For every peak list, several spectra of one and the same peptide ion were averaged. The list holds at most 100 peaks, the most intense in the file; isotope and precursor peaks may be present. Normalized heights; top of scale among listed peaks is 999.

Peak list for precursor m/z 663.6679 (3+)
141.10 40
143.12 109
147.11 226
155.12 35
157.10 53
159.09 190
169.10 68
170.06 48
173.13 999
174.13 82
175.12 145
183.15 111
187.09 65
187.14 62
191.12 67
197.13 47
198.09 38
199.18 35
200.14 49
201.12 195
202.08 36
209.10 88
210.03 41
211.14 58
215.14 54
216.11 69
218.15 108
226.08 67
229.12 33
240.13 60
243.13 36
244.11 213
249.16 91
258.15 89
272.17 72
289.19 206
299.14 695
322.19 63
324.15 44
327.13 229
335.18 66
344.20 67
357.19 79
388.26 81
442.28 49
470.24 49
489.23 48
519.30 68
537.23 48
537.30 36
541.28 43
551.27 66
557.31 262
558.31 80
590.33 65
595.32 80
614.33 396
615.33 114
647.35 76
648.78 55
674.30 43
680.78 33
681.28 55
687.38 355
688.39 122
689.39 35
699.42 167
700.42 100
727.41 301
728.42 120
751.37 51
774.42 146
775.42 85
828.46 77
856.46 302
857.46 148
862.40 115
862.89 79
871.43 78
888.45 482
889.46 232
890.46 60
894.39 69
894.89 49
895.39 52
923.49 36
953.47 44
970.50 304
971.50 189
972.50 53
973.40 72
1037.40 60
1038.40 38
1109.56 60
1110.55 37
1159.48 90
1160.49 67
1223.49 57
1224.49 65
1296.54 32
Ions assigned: 147.11 y1, 200.14 y2-H2O, 201.12 y2-NH3, 218.15 y2, 289.19 y3, 299.14 internal NSP, 344.20 y7²⁺, 388.26 y4, 442.28 b4, 470.24 internal PAMVA, 519.30 y5, 541.28 internal PAMVAA, 551.27 b10²⁺, 557.31 b5, 558.31 b5+i, 590.33 y6, 614.33 b6, 615.33 b6+i, 687.38 y7, 688.39 y7+i, 689.39 y7+2i, 699.42 a7, 700.42 a7+i, 727.41 b7, 728.42 b7+i, 774.42 y8, 775.42 y8+i, 828.46 a8, 856.46 b8, 857.46 b8+i, 871.43 y9-NH3, 953.47 b9-NH3, 970.50 b9, 971.50 b9+i, 972.50 b9+2i
Peptide call: RATIDGLENMNSPAMVAAK
ID confidence: 0.99
Modifications: none | Molecular formula: C82H141N25O28S2 | Theoretical neutral mass: 1987.9819 Da | Intensity explained: 48%

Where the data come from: The biological source of the sample is Escherichia coli. Fragmentation by HCD.